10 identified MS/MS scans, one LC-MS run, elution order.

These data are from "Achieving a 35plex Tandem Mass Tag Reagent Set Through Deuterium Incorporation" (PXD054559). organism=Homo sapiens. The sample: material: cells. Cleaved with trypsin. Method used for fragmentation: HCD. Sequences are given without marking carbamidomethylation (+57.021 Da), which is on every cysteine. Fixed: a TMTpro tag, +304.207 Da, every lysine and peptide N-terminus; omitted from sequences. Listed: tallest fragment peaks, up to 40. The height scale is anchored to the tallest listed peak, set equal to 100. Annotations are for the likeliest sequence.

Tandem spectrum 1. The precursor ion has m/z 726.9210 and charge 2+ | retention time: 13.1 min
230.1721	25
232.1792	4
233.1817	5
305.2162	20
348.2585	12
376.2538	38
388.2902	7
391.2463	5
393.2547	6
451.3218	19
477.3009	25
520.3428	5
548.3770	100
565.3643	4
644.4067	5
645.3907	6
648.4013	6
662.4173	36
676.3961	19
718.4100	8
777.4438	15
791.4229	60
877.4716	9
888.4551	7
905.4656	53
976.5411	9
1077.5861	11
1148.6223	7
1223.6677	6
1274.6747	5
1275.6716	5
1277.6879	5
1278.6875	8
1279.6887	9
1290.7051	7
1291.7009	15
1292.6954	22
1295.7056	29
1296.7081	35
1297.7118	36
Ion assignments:
* 451.3218 = y1 +K
* 548.3770 = y2 +P
* 662.4173 = y3 +N
* 777.4438 = y4 +D
* 976.5411 = y6 +AQ
* 1077.5861 = y7 +T
* 376.2538 = b1 +A
* 477.3009 = b2 +T
* 676.3961 = b4 +AQ
* 791.4229 = b5 +D
* 905.4656 = b6 +N
* 644.4067 = y3-H2O
* 645.3907 = y3-NH3
* 348.2585 = a1
* 520.3428 = a3
* 648.4013 = a4
* 877.4716 = a6
* 718.4100 = precursor-NH3²⁺
* 305.2162 = whole tag
Peptide: ATAQDNPK
Certainty: firm, 99%
Also possible: none
Theoretical neutral mass: 1451.8229 Da
Bonds covered: 6 of 7
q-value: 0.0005

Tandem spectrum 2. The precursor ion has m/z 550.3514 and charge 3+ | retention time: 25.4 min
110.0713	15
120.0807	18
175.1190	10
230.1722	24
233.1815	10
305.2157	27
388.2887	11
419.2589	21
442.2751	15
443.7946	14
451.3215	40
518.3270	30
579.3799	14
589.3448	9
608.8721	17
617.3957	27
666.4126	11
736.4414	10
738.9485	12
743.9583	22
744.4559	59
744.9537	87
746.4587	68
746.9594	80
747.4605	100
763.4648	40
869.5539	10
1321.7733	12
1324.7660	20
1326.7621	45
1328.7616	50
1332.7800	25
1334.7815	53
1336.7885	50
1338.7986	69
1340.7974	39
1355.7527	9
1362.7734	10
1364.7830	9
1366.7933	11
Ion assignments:
* 451.3215 = y1 +K
* 579.3799 = y3 +GA
* 666.4126 = y4 +S
* 763.4648 = y5 +P
* 419.2589 = b1 +N
* 518.3270 = b2 +V
* 617.3957 = b3 +V
* 443.7946 = b5²⁺ +LR
* 869.5539 = b5-NH3
* 305.2157 = whole tag
Peptide: NVVLRPSGAK
Certainty: firm, 99%
Also possible: none
Theoretical neutral mass: 1648.0281 Da
Bonds covered: 7 of 9
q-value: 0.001

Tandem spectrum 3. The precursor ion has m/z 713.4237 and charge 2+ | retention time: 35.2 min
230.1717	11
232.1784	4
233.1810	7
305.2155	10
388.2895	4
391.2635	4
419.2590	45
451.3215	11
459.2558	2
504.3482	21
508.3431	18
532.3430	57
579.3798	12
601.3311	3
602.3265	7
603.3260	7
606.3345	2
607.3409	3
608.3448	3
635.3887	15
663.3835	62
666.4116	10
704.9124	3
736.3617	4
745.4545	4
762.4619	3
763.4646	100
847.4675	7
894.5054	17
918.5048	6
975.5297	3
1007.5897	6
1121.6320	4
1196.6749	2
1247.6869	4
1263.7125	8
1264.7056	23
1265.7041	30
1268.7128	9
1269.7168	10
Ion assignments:
* 451.3215 = y1 +K
* 508.3431 = y2 +G
* 579.3798 = y3 +A
* 666.4116 = y4 +S
* 763.4646 = y5 +P
* 894.5054 = y6 +M
* 1007.5897 = y7 +L
* 419.2590 = b1 +N
* 532.3430 = b2 +L
* 663.3835 = b3 +M
* 847.4675 = b5 +PS
* 918.5048 = b6 +A
* 975.5297 = b7 +G
* 745.4545 = y5-H2O
* 391.2635 = a1
* 504.3482 = a2
* 635.3887 = a3
* 704.9124 = precursor-NH3²⁺
* 305.2155 = whole tag
Peptide: NLMPSAGK
Certainty: firm, 99%
Also possible: none
Theoretical neutral mass: 1424.8307 Da
Bonds covered: 7 of 7
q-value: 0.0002

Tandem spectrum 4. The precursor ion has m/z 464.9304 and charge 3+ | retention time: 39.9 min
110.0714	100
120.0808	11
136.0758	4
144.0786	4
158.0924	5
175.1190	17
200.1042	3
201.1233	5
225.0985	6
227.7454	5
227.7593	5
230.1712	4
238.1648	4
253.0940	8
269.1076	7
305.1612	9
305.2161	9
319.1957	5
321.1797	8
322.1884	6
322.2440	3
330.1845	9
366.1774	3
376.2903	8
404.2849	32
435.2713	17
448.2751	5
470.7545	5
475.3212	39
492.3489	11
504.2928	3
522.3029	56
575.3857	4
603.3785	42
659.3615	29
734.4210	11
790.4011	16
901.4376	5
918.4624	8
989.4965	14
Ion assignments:
* 175.1190 = y1 +R
* 322.1884 = y2 +F
* 435.2713 = y3 +L
* 522.3029 = y4 +S
* 659.3615 = y5 +H
* 330.1845 = y5²⁺
* 790.4011 = y6 +M
* 918.4624 = y7 +Q
* 989.4965 = y8 +A
* 404.2849 = b1 +V
* 475.3212 = b2 +A
* 603.3785 = b3 +Q
* 734.4210 = b4 +M
* 158.0924 = y1-NH3
* 305.1612 = y2-NH3
* 504.2928 = y4-H2O
* 321.1797 = y5-H2O²⁺
* 901.4376 = y7-NH3
* 470.7545 = b6-H2O²⁺
* 376.2903 = a1
* 575.3857 = a3
* 200.1042 = internal AQ
* 201.1233 = internal SL
* 225.0985 = internal HS
* 269.1076 = internal MH
* 110.0714 = imm(H)
* 120.0808 = imm(F)
* 305.2161 = whole tag
Peptide: VAQMHSLFR
Certainty: firm, 99%
Also possible: none
Theoretical neutral mass: 1391.7668 Da
Bonds covered: 8 of 8
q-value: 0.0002

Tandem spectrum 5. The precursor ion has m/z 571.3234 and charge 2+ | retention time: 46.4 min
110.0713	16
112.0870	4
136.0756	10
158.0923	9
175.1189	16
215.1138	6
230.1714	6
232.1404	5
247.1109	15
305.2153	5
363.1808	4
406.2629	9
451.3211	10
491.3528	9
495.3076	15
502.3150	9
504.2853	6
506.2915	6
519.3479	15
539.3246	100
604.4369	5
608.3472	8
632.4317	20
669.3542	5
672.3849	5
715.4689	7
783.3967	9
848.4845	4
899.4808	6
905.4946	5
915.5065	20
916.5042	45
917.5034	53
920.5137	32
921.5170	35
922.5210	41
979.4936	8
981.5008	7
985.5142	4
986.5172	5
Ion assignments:
* 175.1189 = y1 +R
* 232.1404 = y2 +G
* 363.1808 = y3 +M
* 406.2629 = b1 +T
* 519.3479 = b2 +I
* 632.4317 = b3 +L
* 158.0923 = y1-NH3
* 215.1138 = y2-NH3
* 672.3849 = y6-CH4SO
* 715.4689 = b4-CH4SO
* 491.3528 = a2
* 604.4369 = a3
* 539.3246 = precursor-CH4SO²⁺
* 112.0870 = imm(R-NH3)
* 305.2153 = whole tag
Peptide: TILM(ox)MGR
Certainty: good, 90%
Also possible: TILMM(ox)GR (speculative, 5%)
Theoretical neutral mass: 1140.6320 Da
Bonds covered: 6 of 6
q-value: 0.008

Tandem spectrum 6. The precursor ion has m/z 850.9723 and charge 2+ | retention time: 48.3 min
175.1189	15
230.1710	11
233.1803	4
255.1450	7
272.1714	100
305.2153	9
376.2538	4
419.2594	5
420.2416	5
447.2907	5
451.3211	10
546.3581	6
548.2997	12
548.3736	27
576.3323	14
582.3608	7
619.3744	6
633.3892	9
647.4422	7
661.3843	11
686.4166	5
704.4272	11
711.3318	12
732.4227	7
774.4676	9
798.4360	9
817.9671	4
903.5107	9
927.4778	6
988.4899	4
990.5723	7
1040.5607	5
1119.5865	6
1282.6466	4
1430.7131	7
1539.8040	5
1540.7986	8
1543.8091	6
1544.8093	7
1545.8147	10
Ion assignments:
* 451.3211 = y1 +K
* 582.3608 = y2 +M
* 798.4360 = y4 +SE
* 927.4778 = y5 +E
* 1040.5607 = y6 +L
* 419.2594 = b1 +N
* 548.2997 = b2 +E
* 661.3843 = b3 +L
* 774.4676 = b4 +L
* 903.5107 = b5 +E
* 1119.5865 = b7 +SE
* 633.3892 = a3
* 305.2153 = whole tag
Peptide: NELLESEMK
Certainty: firm, 99%
Also possible: none
Theoretical neutral mass: 1699.9312 Da
Bonds covered: 7 of 8
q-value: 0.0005

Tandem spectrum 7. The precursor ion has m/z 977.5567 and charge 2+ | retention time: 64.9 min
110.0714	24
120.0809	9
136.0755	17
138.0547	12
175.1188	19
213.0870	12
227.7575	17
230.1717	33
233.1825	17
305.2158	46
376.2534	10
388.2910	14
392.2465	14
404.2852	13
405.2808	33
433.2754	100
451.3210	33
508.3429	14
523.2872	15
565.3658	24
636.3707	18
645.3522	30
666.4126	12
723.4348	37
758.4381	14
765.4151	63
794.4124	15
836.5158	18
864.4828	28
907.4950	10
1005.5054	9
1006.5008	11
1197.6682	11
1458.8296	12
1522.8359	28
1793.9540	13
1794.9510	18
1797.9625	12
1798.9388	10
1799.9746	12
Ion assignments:
* 451.3210 = y1 +K
* 508.3429 = y2 +G
* 565.3658 = y3 +G
* 666.4126 = y4 +T
* 723.4348 = y5 +G
* 836.5158 = y6 +L
* 433.2754 = b1 +Q
* 645.3522 = b3 +PD
* 758.4381 = b4 +I
* 1005.5054 = b6 +SC
* 405.2808 = a1
* 305.2158 = whole tag
* 1006.5008 = b6+i
Peptide: QPDISCILGTGGK
Certainty: firm, 99%
Also possible: none
Theoretical neutral mass: 1953.0850 Da
Bonds covered: 10 of 12
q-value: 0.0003

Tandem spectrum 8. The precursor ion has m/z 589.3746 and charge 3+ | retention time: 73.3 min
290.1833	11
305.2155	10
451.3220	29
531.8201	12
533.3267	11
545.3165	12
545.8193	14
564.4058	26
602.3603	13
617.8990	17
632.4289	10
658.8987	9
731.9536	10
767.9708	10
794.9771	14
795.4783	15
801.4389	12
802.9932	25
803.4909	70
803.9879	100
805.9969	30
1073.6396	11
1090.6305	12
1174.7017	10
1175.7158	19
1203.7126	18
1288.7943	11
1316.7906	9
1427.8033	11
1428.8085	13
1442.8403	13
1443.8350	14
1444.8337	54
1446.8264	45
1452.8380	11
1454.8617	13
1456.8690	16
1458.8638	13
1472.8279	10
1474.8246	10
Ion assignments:
* 451.3220 = y1 +K
* 564.4058 = y2 +L
* 533.3267 = b2 +ID
* 545.3165 = b7²⁺
* 801.4389 = b4-NH3
* 305.2155 = whole tag
* 545.8193 = b7²⁺+i
Peptide: IDREISAILK
Certainty: good, 90%
Also possible: none
Theoretical neutral mass: 1765.0959 Da
Bonds covered: 4 of 9
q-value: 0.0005

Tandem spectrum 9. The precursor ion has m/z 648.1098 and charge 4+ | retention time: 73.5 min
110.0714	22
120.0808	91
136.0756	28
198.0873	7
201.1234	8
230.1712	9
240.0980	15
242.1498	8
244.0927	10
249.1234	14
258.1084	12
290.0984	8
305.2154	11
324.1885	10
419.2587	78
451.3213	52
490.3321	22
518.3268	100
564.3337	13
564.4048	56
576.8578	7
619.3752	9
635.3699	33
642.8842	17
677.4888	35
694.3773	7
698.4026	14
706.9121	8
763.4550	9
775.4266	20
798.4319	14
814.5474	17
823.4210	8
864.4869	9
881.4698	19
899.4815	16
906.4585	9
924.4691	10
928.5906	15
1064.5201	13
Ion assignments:
* 451.3213 = y1 +K
* 564.4048 = y2 +L
* 677.4888 = y3 +L
* 814.5474 = y4 +H
* 928.5906 = y5 +N
* 642.8842 = y8²⁺ +DQL
* 706.9121 = y9²⁺ +Q
* 763.4550 = y10²⁺ +L
* 864.4869 = y12²⁺ +SD
* 419.2587 = b1 +N
* 518.3268 = b2 +V
* 775.4266 = b4 +EQ
* 1064.5201 = b7 +SSD
* 576.8578 = y7-NH3²⁺
* 698.4026 = y9-NH3²⁺
* 899.4815 = y13-NH3²⁺
* 490.3321 = a2
* 619.3752 = a3
* 240.0980 = internal EQ-H2O
* 242.1498 = internal LQ
* 244.0927 = internal QD
* 258.1084 = internal EQ
* 290.0984 = internal SSD
* 110.0714 = imm(H)
* 305.2154 = whole tag
Peptide: NVEQSSDLQDQLNHLLK
Certainty: firm, 99%
Also possible: none
Theoretical neutral mass: 2588.4055 Da
Bonds covered: 12 of 16
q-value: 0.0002

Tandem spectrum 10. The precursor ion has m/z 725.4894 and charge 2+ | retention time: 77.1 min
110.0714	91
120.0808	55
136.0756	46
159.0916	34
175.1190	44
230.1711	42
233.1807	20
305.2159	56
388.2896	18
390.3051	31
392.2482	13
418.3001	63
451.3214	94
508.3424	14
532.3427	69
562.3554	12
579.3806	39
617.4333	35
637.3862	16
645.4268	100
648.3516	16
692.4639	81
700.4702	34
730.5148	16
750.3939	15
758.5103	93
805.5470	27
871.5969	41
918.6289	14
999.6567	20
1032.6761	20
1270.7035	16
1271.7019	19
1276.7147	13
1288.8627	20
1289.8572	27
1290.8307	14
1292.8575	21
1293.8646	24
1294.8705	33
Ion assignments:
* 451.3214 = y1 +K
* 579.3806 = y2 +Q
* 692.4639 = y3 +L
* 805.5470 = y4 +I
* 918.6289 = y5 +L
* 1032.6761 = y6 +N
* 418.3001 = b1 +L
* 532.3427 = b2 +N
* 645.4268 = b3 +L
* 758.5103 = b4 +I
* 871.5969 = b5 +L
* 999.6567 = b6 +Q
* 562.3554 = y2-NH3
* 390.3051 = a1
* 617.4333 = a3
* 730.5148 = a4
* 305.2159 = whole tag
Peptide: LNLILQK
Certainty: firm, 99%
Also possible: none
Theoretical neutral mass: 1448.9576 Da
Bonds covered: 6 of 6
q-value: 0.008